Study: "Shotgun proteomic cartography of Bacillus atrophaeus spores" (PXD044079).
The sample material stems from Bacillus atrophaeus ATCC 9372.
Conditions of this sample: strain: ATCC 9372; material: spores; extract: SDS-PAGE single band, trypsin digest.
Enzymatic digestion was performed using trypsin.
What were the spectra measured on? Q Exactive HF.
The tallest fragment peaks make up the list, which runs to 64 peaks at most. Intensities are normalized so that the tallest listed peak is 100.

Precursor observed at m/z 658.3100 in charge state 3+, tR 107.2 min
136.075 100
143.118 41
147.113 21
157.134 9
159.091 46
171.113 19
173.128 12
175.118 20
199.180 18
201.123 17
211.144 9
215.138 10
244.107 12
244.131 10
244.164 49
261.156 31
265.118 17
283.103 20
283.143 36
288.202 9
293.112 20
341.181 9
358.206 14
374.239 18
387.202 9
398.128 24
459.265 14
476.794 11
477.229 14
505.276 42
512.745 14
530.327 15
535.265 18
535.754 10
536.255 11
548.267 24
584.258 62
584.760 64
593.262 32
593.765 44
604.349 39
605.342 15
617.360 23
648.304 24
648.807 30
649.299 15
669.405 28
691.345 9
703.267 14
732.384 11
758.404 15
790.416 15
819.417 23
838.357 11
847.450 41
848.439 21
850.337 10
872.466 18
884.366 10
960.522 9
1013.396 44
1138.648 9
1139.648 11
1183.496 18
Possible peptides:
1. YFGEHSYEIGWVFNPK, firm, 99%
Theoretical neutral mass: 1971.9155 Da; Mass error: -3.7 ppm; Backbone bonds with an ion: 9 of 15; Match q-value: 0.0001; Source protein: YnaD (BATR1942_01300, A0ABM5LTX4); Protein positions: 78-93; Neutral mass: 1971.908 Da; Order taken from the database: Y1-Y7
Assignments: 136.08: imm. Y, 147.11: y1, 159.09: imm. W, 244.16: y2, 283.14: a2, 341.18: y3-NH3, 358.21: y3, 387.20: y6-NH3^2+, 505.28: y4, 604.35: y5, 790.42: y6, 847.45: y7, 884.37: b7, 960.52: y8, 1013.40: b8, 1183.50: b10